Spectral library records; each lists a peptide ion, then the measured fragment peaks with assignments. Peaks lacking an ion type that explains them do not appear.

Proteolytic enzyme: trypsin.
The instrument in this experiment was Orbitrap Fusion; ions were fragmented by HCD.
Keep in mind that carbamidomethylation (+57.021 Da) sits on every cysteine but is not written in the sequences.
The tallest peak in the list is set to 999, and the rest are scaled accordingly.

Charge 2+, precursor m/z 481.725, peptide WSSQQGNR
peak 101.071 49 (Q immonium), peak 158.093 32 (y1-NH3), peak 159.092 999 (W immonium), peak 175.119 180 (y1), peak 216.098 50 (int(SQ)), peak 246.124 96 (a2),
peak 256.109 25 (b2-H2O), peak 257.125 23 (int(QQ)), peak 272.136 21 (y2-NH3), peak 274.119 103 (b2), peak 289.162 40 (y2), peak 329.158 32 (y3-NH3),
peak 336.164 22 (y6-H2O++), peak 343.141 64 (b3-H2O), peak 346.184 331 (y3), peak 361.152 26 (b3), peak 457.216 117 (y4-NH3), peak 472.184 40 (b4-NH3),
peak 473.214 100 (precursor-NH3++), peak 474.243 265 (y4), peak 489.209 25 (b4), peak 585.275 102 (y5-NH3), peak 602.301 182 (y5), peak 671.322 21 (y6-H2O),
peak 672.306 50 (y6-NH3), peak 689.333 785 (y6), peak 758.355 48 (y7-H2O), peak 759.341 90 (y7-NH3), peak 776.365 908 (y7)
Confidence: confident